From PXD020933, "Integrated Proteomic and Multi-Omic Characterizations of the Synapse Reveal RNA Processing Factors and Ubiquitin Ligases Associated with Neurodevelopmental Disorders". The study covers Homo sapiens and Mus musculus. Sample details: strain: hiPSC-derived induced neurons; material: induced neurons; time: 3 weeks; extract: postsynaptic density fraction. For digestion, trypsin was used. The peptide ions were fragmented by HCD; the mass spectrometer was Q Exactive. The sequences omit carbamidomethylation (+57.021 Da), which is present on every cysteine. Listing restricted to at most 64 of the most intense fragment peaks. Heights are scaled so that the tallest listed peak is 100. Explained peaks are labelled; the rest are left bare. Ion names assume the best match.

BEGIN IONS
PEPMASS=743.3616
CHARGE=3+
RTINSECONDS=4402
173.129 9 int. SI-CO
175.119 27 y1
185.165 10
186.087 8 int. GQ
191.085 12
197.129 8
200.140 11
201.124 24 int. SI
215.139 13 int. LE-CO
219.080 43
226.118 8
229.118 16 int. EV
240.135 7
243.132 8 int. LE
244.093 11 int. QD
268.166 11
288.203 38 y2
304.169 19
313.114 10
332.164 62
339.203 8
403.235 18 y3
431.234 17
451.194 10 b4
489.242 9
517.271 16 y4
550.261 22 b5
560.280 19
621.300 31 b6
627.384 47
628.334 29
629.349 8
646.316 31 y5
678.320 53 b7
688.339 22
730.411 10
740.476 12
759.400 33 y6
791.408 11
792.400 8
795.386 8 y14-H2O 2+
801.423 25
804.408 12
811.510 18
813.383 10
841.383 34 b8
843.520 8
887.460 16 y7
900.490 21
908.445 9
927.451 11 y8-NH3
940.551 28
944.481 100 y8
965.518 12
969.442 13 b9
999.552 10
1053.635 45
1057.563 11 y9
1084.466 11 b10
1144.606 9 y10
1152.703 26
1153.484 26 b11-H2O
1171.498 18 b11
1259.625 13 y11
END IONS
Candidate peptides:
* [Delta:H(2)C(2)]-HSAEVAGYQDSIGQLENDLR [low, 60%]
Measured neutral mass: 2227.063 Da